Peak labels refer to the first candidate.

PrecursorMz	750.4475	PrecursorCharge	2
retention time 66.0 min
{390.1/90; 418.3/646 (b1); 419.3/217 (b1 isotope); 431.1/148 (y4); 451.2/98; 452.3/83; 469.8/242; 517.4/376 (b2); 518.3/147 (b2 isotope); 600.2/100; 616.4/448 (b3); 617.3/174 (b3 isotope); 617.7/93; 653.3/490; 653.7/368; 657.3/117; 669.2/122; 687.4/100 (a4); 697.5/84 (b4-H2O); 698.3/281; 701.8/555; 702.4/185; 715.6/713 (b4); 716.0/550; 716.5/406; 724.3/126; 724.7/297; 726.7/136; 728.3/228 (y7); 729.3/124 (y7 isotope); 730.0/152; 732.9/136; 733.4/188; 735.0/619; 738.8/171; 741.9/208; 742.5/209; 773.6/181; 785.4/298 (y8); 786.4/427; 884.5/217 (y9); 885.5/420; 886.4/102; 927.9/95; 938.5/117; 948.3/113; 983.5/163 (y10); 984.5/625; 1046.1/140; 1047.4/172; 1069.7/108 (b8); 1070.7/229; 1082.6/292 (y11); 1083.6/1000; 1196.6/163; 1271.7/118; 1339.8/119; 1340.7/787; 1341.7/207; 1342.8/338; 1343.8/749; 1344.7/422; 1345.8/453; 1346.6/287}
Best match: [TMTpro]-LVVVGPAEQAGR
Estimated probability: 99%
Organism: Streptomyces formicae
Neutral mass: 1498.880 Da
Order not fixed by the main ion series: P6-E8, Q9-R12

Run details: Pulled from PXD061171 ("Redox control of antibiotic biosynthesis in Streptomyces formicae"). The sample was obtained from Streptomyces formicae. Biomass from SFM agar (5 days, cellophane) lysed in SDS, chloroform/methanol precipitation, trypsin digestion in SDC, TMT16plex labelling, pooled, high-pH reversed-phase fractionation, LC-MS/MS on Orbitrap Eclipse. The protease here was trypsin. Fragmentation by CID; spectra measured on Orbitrap Eclipse. Expect fragment mass errors of up to 0.5 m/z.